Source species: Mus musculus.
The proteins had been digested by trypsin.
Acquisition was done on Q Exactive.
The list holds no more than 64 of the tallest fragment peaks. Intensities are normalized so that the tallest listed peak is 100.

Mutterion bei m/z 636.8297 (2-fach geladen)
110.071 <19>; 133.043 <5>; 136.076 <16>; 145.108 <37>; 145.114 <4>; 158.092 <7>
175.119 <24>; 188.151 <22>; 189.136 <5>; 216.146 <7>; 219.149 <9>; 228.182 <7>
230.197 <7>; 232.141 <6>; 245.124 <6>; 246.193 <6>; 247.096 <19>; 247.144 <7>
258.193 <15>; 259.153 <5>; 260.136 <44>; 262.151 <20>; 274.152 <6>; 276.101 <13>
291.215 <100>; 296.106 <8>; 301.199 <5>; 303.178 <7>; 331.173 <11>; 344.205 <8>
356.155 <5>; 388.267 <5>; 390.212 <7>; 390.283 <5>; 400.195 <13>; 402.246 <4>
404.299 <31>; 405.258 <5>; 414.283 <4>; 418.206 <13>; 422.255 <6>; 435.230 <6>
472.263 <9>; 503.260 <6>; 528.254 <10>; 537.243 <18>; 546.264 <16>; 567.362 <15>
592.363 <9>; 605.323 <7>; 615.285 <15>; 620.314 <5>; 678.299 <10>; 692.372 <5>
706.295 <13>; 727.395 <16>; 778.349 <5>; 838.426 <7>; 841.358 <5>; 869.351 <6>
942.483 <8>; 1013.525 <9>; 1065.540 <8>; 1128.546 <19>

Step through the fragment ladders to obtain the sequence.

Precursor m/z 636.8297, charge 2+, neutral mass 1271.645 Da.

In the y series, reading runs from the C-terminus and begins at water plus a proton (19.018):
y1 291.215: +272.197 = K(+144.10)
y2 404.299: +113.084 = L/I
y3 567.362: +163.063 = Y
y4 727.395: +160.033 = C(+57.02)
y6 942.483: +215.088 = tentatively N + T, or Q + S, order unknown
y7 1013.525: +71.042 = A
MH+ - last y ion: 259.13 = D with the terminal +144.10

b ions, from the N-terminus, starting at a proton (1.007):
b1 260.136: +259.129 = D with the terminal +144.10
b2 331.173: +71.037 = A
b3 418.206: +87.033 = S
b4 546.264: +128.058 = Q
b5 706.295: +160.031 = C(+57.02)
b6 869.351: +163.056 = Y
Final b -> MH+ less water: 385.29 = tentatively K(+144.10) + L/I, order unknown

The assignment is (+144.10)-DASQC(+57.02)YIK(+144.10), and calculation gives its mass as 1271.642 Da. The steps do not tell L from I, so the letters chosen there are not shown by the ladders.

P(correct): 99%
Explained peaks:
  291.215 y1
  404.299 y2
  567.362 y3
  727.395 y4
  942.483 y6
  1013.525 y7
  260.136 b1
  331.173 b2
  418.206 b3
  546.264 b4
  706.295 b5
  869.351 b6
  838.426 y5-17
  400.195 b3-18
  528.254 b4-18
  232.141 a1
  303.178 a2
  390.212 a3
  678.299 a5
  841.358 a6
  133.043 imm(C(cam))
  136.076 imm(Y)
  145.108 cleaved tag